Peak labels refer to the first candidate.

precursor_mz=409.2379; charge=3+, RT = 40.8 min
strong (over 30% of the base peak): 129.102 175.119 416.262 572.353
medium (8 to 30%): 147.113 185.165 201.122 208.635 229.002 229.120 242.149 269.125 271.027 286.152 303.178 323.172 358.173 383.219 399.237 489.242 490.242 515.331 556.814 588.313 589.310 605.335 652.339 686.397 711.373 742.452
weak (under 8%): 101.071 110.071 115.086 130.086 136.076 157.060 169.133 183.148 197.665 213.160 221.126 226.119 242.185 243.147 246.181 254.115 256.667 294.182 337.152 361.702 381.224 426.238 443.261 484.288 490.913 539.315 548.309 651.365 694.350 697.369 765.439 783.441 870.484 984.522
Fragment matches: 175.119 -> y1 | 303.178 -> y2 | 416.262 -> y3 | 208.635 -> y3++ | 515.331 -> y4 | 572.353 -> y5 | 686.397 -> y6 | 783.441 -> y7 | 870.484 -> y8 | 984.522 -> y9 | 556.814 -> y10++ | 242.185 -> b2 | 443.261 -> b4 | 711.373 -> b7 | 286.152 -> y2-NH3 | 399.237 -> y3-NH3 | 426.238 -> b4-NH3 | 694.350 -> b7-NH3 | 185.165 -> VI-CO internal | 213.160 -> VI internal | 242.149 -> IQ internal | 243.147 -> KN internal | 269.125 -> PNG internal | 101.071 -> Q immonium
Match: LKNSPNGVIQR 99%
Mods: none
Elemental formula: C52H92N18O16
Calculated monoisotopic mass: 1224.6939 Da
Intensity explained: 47%
Backbone bonds with an ion: 10 of 10
Protein match: Small ribosomal subunit protein bS1m (MRP51, Q02950)
Protein positions: 214-224
Neutral mass: 1224.692 Da
Order taken from the database: none

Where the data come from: Organism: Saccharomyces cerevisiae. Sample conditions: material: mitochondria. Proteins were cut into peptides with trypsin. The data come from Orbitrap Exploris 480.